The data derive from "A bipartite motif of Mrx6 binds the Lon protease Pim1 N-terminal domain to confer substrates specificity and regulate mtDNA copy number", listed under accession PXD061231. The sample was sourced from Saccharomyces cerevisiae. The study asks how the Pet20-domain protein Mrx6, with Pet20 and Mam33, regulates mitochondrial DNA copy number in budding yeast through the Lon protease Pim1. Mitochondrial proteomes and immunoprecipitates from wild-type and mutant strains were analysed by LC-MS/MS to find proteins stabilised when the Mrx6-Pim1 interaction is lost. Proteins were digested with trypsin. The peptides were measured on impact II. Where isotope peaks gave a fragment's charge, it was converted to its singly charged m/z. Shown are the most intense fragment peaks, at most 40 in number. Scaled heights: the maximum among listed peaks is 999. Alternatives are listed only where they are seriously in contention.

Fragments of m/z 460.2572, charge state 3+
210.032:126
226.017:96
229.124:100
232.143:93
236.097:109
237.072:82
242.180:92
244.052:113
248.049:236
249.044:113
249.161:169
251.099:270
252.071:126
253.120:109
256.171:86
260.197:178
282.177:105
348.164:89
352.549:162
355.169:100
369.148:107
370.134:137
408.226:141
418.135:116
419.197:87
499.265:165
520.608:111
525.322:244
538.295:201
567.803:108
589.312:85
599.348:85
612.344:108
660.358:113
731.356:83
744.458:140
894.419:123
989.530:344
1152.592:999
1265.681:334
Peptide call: LLYDEIRSELK
Posterior probability: 90%
Next best: none in contention
Precursor error: -0.4 ppm
Bond coverage: 4 of 10
Source protein: Small ribosomal subunit protein uS2m (MRP4, P32902)
Precursor neutral mass: 1377.750 Da
Residues whose order the peaks leave open: D4-E9, L10-K11
Identified fragments:
260.197	y(2)
989.530	y(8)
1152.592	y(9)
1265.681	y(10)
567.803	y(9)-H2O^2